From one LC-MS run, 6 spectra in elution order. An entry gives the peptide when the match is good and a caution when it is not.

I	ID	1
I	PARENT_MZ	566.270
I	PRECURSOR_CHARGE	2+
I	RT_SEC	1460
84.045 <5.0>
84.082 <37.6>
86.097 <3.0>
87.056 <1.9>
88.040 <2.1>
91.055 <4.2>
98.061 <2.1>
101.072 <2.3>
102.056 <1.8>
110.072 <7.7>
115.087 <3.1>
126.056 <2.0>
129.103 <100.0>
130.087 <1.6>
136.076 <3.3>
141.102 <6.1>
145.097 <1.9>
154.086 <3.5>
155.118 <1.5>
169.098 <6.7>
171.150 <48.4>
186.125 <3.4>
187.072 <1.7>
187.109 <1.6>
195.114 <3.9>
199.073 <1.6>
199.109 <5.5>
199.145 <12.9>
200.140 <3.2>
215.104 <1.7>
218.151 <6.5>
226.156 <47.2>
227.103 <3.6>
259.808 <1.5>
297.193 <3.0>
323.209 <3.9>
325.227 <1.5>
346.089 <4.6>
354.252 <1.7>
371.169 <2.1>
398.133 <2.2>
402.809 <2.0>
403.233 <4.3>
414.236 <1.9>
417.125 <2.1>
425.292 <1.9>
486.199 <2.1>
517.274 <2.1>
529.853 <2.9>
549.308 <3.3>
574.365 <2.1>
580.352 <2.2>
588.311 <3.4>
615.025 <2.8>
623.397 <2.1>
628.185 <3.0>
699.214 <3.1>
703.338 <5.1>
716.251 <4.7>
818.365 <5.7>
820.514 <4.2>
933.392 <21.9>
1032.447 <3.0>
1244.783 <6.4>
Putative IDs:
  VVDDDANNAKA (confidence 0.99)
Ions assigned: y2 (218.151), y4 (403.233), y5 (517.274), y6 (588.311), y7 (703.338), y8 (818.365), y9 (933.392), b2 (199.145), y2-H2O (200.140), a2 (171.150), int DDD (346.089), int ANNA (371.169), int DDDA (417.125), K-NH3 immonium (84.082), N immonium (87.056), D immonium (88.040)

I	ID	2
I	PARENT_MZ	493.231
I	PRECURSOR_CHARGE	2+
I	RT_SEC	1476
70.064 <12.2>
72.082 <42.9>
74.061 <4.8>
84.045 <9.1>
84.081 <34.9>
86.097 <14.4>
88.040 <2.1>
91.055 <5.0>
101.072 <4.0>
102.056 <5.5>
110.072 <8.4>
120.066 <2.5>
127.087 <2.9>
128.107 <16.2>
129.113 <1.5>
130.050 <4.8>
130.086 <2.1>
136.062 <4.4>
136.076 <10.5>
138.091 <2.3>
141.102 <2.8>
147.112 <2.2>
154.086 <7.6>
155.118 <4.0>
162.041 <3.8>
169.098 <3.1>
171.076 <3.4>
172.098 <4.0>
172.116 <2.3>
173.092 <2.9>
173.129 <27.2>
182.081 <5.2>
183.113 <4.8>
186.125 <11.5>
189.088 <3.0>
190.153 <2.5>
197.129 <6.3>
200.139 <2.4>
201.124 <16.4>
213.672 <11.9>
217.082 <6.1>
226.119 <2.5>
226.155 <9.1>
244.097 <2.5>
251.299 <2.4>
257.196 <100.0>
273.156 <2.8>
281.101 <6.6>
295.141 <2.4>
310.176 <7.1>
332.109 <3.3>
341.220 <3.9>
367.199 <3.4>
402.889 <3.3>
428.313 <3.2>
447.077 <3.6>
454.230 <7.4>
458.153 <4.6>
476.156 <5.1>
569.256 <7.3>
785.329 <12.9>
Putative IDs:
  VTSEDSGKY (confidence 0.99)
Ions assigned: y1 (182.081), y2 (310.176), y3 (367.199), y4 (454.230), y5 (569.256), y7 (785.329), b2 (201.124), b2-H2O (183.113), a2 (173.129), int SGK (273.156), int SED (332.109), V immonium (72.082), T immonium (74.061), E-H2O immonium (84.045), K-NH3 immonium (84.081), D immonium (88.040), E immonium (102.056), Y immonium (136.076)

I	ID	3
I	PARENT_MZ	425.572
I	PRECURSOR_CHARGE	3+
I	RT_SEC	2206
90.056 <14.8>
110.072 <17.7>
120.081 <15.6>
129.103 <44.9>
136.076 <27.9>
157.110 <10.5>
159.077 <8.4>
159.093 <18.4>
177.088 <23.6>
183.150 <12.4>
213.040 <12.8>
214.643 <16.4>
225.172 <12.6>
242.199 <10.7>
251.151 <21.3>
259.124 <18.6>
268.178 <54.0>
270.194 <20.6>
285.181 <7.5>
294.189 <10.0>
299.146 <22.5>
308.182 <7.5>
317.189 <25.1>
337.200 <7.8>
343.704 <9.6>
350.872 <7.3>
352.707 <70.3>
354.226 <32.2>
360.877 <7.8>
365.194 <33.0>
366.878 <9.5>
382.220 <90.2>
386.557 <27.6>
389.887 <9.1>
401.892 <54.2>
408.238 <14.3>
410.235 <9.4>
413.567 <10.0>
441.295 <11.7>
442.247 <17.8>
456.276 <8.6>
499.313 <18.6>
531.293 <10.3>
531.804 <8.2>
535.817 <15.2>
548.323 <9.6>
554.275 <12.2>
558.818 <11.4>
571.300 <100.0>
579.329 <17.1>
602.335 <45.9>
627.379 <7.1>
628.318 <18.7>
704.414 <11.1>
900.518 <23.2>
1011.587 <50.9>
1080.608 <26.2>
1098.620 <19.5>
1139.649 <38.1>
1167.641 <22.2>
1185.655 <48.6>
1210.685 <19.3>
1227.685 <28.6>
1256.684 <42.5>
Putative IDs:
  RIWDGVRKSSA (confidence 0.99)
Ions assigned: y1 (90.056), y2 (177.088), y5 (548.323), y7 (704.414), y7++ (352.707), b2 (270.194), b3 (456.276), b4 (571.300), b5 (628.318), b7++ (442.247), b8 (1011.587), b9 (1098.620), b10 (1185.655), y2-H2O (159.077), y5-NH3 (531.293), y7-H2O++ (343.704), b4-NH3 (554.275), b9-H2O (1080.608), b10-H2O (1167.641), a2 (242.199), int GVRK (441.295), W immonium (159.093)

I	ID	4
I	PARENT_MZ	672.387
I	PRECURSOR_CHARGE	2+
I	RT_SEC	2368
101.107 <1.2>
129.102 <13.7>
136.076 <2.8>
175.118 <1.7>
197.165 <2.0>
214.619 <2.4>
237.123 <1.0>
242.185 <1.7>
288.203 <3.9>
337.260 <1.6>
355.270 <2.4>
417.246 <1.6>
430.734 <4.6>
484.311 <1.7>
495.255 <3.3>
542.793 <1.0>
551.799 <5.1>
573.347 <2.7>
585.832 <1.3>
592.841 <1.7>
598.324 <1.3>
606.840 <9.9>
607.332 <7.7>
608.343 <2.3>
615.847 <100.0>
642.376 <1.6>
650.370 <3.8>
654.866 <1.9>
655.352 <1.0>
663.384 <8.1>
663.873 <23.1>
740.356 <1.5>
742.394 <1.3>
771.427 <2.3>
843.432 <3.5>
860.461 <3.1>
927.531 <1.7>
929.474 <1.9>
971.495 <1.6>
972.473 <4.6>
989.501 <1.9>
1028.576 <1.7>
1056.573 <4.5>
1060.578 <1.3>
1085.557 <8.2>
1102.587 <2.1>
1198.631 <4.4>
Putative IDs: not identified

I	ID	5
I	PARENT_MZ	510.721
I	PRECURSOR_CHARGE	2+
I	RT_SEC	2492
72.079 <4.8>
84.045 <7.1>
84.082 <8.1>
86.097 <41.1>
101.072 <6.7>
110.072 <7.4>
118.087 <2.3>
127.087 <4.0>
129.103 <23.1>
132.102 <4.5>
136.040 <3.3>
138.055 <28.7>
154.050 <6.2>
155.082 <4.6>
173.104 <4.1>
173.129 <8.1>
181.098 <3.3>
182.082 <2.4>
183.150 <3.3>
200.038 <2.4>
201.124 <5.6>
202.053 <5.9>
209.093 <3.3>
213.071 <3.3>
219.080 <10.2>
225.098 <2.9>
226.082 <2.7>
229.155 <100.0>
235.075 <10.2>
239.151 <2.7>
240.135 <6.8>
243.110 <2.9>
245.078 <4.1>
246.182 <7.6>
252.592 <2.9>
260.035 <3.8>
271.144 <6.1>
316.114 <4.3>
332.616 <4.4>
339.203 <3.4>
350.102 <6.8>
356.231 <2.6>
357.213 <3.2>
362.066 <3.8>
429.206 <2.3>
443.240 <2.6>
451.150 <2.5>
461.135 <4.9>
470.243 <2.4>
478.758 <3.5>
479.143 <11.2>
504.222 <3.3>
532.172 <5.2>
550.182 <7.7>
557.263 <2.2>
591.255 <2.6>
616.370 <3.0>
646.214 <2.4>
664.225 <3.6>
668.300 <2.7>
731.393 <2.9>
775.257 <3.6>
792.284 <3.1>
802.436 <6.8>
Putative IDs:
  SM[+15.9949]DEANQPL (confidence 0.99)
Ions assigned: y1 (132.102), y2 (229.155), y3 (357.213), b2 (235.075), b3 (350.102), b4 (479.143), b5 (550.182), b6 (664.225), b7 (792.284), y3-H2O (339.203), b4-H2O (461.135), b5-H2O (532.172), b6-H2O (646.214), b7-NH3 (775.257), a4 (451.150), int NQ (243.110), int DE (245.078), int DEA (316.114), E-H2O immonium (84.045), L/I immonium (86.097), Q immonium (101.072)

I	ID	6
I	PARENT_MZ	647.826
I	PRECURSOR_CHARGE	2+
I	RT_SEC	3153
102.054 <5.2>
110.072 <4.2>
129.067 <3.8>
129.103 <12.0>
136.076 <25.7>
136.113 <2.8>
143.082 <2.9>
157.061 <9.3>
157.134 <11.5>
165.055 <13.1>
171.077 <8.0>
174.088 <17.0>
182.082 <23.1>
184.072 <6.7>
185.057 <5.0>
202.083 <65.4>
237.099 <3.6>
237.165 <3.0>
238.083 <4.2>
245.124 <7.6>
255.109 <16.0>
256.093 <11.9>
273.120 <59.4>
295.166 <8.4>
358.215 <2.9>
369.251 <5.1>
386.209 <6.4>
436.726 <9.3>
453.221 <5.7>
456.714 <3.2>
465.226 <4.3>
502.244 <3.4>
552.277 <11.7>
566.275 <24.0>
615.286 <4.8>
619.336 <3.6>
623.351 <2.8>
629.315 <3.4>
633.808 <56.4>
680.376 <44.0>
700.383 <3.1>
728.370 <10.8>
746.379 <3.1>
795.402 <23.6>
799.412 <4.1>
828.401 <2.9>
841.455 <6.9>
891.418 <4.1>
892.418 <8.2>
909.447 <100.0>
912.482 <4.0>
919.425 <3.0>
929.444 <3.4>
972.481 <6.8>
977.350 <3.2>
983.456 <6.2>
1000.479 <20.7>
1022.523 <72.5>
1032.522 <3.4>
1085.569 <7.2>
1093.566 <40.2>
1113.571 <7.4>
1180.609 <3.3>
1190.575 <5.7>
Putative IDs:
  NSAINDGRTALY (confidence 0.99)
Ions assigned: y1 (182.082), y2 (295.166), y5 (623.351), y6 (680.376), y7 (795.402), y8 (909.447), y9 (1022.523), y10 (1093.566), y11 (1180.609), b2 (202.083), b3 (273.120), b4 (386.209), b8 (828.401), b9 (929.444), b9++ (465.226), b10 (1000.479), b11 (1113.571), y8-NH3 (892.418), b2-H2O (184.072), b2-NH3 (185.057), b3-H2O (255.109), b3-NH3 (256.093), b9-NH3++ (456.714), b10-NH3 (983.456), a2 (174.088), a3 (245.124), a11 (1085.569), Y immonium (136.076)

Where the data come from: Origin (species): Homo sapiens. The sample: extract: MHC class I immunoprecipitated peptides. Keep in mind that nobody digested this sample with a protease before measuring it. The instrument was orbitrap.